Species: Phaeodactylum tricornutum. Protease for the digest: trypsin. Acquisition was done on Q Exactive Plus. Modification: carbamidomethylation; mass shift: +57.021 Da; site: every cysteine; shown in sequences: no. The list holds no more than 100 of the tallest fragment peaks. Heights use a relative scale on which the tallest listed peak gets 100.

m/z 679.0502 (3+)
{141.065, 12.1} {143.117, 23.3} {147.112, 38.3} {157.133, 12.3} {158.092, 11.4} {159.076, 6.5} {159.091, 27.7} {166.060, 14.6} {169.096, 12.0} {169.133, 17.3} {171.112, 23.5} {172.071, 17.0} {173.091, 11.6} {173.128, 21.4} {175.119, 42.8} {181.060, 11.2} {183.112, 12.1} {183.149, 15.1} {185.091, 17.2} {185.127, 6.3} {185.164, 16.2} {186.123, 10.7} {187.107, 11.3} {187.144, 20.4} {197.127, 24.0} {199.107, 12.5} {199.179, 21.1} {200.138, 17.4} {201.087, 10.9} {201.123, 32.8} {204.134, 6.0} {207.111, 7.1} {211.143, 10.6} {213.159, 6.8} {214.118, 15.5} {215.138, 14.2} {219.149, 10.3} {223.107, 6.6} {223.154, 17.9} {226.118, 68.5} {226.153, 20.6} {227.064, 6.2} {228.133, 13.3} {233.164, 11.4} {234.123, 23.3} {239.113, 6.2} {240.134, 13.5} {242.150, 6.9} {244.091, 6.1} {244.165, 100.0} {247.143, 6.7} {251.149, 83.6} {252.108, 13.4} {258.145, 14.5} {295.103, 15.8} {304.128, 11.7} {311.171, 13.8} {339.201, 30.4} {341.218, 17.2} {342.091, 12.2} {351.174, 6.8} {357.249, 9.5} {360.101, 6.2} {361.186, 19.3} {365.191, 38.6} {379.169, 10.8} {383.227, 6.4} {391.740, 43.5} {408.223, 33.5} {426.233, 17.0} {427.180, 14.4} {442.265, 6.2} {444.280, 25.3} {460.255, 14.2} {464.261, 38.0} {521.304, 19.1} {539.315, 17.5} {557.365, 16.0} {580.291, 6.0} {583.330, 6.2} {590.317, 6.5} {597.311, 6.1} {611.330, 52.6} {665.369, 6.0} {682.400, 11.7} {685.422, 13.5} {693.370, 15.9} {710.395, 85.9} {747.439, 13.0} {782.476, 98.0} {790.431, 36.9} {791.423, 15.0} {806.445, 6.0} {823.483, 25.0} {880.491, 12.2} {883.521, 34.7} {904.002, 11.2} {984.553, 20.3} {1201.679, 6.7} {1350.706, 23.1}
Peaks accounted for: internal GT-H2O 141.065, internal IG-CO 143.117, y1 147.112, internal GT 159.076, internal IG 171.112, internal GN 172.071, internal IS-CO 173.128, internal IS-H2O 183.112, internal LP-CO 183.149, internal VI-CO 185.164, internal NV-CO 186.123, internal TP 199.107, internal IS 201.123, internal LP 211.143, internal VI 213.159, internal NV 214.118, internal VF-CO 219.149, a2 223.154, internal PQ 226.118, y2-H2O 226.153, internal QI 242.150, y2 244.165, internal VF 247.143, b2 251.149, internal HN 252.108, internal PQI 339.201, internal HNV 351.174, y3 357.249, internal NVF 361.186, b3 365.191, y7-NH3 2+ 383.227, y7 2+ 391.740, internal PQIS 426.233, y8 2+ 442.265, y4 444.280, internal NVFV 460.255, b4 464.261, y10 2+ 521.304, internal PQISL 539.315, y5 557.365, a5 583.330, b5 611.330, a6 682.400, y6 685.422, b6-NH3 693.370, b6 710.395, y7 782.476, b7-NH3 806.445, b7 823.483, y8 883.521, b13 1350.706
Peptide matches: {"LHNVFVIGNGTTPQISLPK": 0.99}
PTMs: none
Calculated monoisotopic mass: 2034.1262 Da
Precursor error: +1.3 ppm
Backbone bonds with an ion: 15 of 18
Source protein: 40S ribosomal protein S4 (PHATRDRAFT_17324, B7FNY3)
Protein positions: 222-240
Observed mass: 2034.129 Da
Order not shown by the fragments: L1-H2, G8-N9, G10-T11